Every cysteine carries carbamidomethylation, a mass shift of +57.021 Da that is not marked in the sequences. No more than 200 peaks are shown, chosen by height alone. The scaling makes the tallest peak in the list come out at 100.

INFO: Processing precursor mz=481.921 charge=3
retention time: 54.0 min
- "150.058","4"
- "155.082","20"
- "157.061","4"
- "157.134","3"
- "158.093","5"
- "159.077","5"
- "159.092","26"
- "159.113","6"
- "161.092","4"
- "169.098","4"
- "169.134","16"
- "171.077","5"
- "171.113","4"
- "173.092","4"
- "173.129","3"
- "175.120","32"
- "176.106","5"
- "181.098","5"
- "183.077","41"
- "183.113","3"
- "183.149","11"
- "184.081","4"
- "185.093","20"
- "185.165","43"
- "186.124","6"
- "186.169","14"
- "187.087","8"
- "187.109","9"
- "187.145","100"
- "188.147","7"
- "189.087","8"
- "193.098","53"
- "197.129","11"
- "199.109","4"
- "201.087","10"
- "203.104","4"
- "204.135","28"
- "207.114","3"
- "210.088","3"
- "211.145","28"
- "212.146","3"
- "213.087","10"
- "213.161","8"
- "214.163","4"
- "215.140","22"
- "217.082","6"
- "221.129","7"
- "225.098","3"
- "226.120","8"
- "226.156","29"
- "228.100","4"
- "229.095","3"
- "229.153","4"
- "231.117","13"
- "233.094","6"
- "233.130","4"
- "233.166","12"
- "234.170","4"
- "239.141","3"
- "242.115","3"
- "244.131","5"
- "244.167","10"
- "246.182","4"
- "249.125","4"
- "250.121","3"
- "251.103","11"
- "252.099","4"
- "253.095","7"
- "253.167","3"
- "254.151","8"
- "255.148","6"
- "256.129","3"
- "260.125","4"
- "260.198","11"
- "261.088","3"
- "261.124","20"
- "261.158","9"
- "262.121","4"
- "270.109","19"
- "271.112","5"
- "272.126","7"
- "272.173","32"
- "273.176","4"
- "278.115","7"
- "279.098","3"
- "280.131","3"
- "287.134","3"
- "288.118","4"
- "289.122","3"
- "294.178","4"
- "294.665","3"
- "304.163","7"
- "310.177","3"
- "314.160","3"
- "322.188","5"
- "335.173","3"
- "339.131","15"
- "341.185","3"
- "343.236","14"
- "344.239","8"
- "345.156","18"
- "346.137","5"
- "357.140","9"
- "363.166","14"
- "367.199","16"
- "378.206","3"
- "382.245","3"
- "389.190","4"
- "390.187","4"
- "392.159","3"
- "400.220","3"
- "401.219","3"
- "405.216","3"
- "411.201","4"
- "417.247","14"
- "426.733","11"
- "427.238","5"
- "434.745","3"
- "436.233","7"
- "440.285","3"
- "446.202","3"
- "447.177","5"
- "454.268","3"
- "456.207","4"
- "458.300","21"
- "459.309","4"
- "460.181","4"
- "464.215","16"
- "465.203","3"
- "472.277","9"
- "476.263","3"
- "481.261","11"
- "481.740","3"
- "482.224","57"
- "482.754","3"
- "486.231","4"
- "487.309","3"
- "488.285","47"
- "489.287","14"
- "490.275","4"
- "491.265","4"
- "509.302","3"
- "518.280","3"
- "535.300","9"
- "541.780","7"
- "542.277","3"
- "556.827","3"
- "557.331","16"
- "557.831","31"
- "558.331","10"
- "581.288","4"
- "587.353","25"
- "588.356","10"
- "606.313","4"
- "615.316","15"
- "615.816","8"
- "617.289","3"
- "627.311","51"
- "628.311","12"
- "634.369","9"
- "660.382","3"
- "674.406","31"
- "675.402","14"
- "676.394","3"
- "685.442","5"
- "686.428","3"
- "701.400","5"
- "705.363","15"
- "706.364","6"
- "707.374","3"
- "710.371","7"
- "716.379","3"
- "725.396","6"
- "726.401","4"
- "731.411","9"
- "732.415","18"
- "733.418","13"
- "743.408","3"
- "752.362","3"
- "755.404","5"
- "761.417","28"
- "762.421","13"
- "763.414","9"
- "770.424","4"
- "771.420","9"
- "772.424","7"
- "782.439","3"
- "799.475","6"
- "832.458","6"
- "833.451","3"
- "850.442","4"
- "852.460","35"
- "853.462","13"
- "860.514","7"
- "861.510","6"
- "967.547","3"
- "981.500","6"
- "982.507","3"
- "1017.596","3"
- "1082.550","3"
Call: TLFTEPKPEEPR
Assignment confidence: 0.99
Mods: none; Matched intensity: 21%
Fragment assignments:
* 175.12 = y1
* 272.17 = y2
* 401.22 = y3
* 627.31 = y5
* 314.16 = y5²⁺
* 755.40 = y6
* 378.21 = y6²⁺
* 852.46 = y7
* 426.73 = y7²⁺
* 981.50 = y8
* 1082.55 = y9
* 541.78 = y9²⁺
* 615.32 = y10²⁺
* 215.14 = b2
* 158.09 = y1-NH3
* 255.15 = y2-NH3
* 606.31 = y10-H2O²⁺
* 197.13 = b2-H2O
* 400.22 = b7-H2O²⁺
* 187.15 = a2
* 188.15 = a2 iso1
* 273.18 = y2 iso1
* 427.24 = y7²⁺ iso1
* 615.82 = y10²⁺ iso1
* 628.31 = y5 iso1
* 853.46 = y7 iso1
* 982.51 = y8 iso1

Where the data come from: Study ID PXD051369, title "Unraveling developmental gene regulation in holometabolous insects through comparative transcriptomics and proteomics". This one is from Bombyx mori. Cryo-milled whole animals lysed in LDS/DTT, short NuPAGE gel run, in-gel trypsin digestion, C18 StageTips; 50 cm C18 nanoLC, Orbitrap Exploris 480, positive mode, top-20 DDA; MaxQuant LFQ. Sample details: material: whole animal; time: pupa, day 3 post-pupation; stage: pupa. Digestion of the proteins employed trypsin. Mass spectrometer Orbitrap Exploris 480, fragmentation HCD.